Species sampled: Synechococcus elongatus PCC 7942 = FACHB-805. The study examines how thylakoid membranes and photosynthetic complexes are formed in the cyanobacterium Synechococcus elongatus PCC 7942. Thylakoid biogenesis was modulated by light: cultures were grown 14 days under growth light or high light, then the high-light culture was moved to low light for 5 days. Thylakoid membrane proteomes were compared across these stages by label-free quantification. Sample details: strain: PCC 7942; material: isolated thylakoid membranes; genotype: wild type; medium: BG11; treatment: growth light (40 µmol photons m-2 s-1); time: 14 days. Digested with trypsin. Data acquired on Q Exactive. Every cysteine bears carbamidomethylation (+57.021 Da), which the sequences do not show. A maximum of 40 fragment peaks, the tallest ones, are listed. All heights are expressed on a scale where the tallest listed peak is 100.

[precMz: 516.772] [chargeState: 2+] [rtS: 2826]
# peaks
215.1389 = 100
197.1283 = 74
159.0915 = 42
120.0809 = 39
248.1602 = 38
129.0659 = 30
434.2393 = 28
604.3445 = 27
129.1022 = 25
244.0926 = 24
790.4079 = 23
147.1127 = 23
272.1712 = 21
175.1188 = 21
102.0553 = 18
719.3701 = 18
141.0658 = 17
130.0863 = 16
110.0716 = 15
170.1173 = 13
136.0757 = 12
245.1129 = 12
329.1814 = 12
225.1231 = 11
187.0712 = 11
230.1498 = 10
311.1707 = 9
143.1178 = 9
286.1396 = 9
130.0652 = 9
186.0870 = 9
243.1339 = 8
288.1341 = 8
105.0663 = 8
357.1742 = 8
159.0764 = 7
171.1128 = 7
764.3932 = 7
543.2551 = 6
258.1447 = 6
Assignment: EIADGLWTK - 0.99
Modified residues: none; Calculated mass: 1031.5288 Da; Bonds covered: 6 of 8; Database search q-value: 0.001; Taxon: Synechococcus elongatus; Observed mass: 1031.529 Da; Residues the ladder does not order: E1-I2, G5-L6
Fragment matches: 147.1127 [y1], 248.1602 [y2], 434.2393 [y3], 604.3445 [y5], 719.3701 [y6], 790.4079 [y7], 243.1339 [b2], 129.1022 [y1-H2O], 130.0863 [y1-NH3], 230.1498 [y2-H2O], 225.1231 [b2-H2O], 102.0553 [a1], 215.1389 [a2], 143.1178 [internal-GL-CO], 159.0764 [internal-AD-CO], 171.1128 [internal-GL], 187.0712 [internal-AD], 244.0926 [internal-ADG], 286.1396 [internal-DGL], 288.1341 [internal-WT], 357.1742 [internal-IADG], 159.0915 [imm. W]